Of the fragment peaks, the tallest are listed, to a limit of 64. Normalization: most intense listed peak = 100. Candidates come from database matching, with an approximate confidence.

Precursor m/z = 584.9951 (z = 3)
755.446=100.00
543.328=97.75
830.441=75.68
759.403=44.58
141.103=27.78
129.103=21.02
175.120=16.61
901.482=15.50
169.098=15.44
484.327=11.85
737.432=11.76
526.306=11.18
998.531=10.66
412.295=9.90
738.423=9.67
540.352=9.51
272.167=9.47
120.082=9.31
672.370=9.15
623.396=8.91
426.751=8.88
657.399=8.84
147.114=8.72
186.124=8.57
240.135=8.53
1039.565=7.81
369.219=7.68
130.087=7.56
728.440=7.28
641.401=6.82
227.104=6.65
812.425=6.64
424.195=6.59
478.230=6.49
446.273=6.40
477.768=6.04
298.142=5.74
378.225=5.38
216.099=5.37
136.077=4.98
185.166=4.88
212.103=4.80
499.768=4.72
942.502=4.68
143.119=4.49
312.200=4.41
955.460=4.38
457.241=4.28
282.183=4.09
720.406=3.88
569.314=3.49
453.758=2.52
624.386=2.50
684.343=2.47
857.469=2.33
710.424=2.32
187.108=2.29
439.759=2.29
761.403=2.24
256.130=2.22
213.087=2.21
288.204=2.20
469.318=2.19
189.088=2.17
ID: K[Carbamidomethyl]IIGATNPAASEPGTIR 50%; else [Carbamidomethyl]-KIIGATNPAASEPGTIR 25%
Measured neutral mass: 1751.963 Da
Matched peaks for the leading candidate:
755.446=100.00 b7
543.328=97.75 y5
830.441=75.68 y8
759.403=44.58 y7
141.103=27.78 b2-H2O²⁺
129.103=21.02 n/a
175.120=16.61 y1
901.482=15.50 y9
169.098=15.44 PA internal
484.327=11.85 n/a
737.432=11.76 b7-H2O
526.306=11.18 y5-NH3
998.531=10.66 y10
412.295=9.90 b3
738.423=9.67 b7-NH3
540.352=9.51 b5
272.167=9.47 y5²⁺
120.082=9.31 n/a
672.370=9.15 y6
623.396=8.91 b6-H2O
426.751=8.88 b8²⁺
657.399=8.84 n/a
147.114=8.72 n/a
186.124=8.57 y3-H2O²⁺
240.135=8.53 PAA internal
1039.565=7.81 n/a
369.219=7.68 b7-H2O²⁺
130.087=7.56 n/a
728.440=7.28 n/a
641.401=6.82 b6
227.104=6.65 EP internal
812.425=6.64 y8-H2O
424.195=6.59 n/a
478.230=6.49 n/a
446.273=6.40 y4
477.768=6.04 n/a
298.142=5.74 n/a
378.225=5.38 b7²⁺
216.099=5.37 TN internal
136.077=4.98 n/a
185.166=4.88 n/a
212.103=4.80 NP internal
499.768=4.72 y10²⁺
942.502=4.68 n/a
143.119=4.49 n/a
312.200=4.41 b6-H2O²⁺
955.460=4.38 n/a
457.241=4.28 n/a
282.183=4.09 b2-NH3
720.406=3.88 n/a
569.314=3.49 n/a
453.758=2.52 b9-NH3²⁺
624.386=2.50 n/a
684.343=2.47 n/a
857.469=2.33 n/a
710.424=2.32 n/a
187.108=2.29 n/a
439.759=2.29 n/a
761.403=2.24 n/a
256.130=2.22 PGT internal
213.087=2.21 n/a
288.204=2.20 y2
469.318=2.19 b4
189.088=2.17 n/a

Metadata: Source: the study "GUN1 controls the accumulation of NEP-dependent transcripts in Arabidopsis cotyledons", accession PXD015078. The specimen is from Arabidopsis thaliana. Sample details: strain: Col-0; genotype: wild type; material: seedlings (cotyledons); treatment: lincomycin; time: 6 days after sowing; extract: soluble protein fraction. Digestion enzyme: trypsin. These spectra were measured on Q Exactive.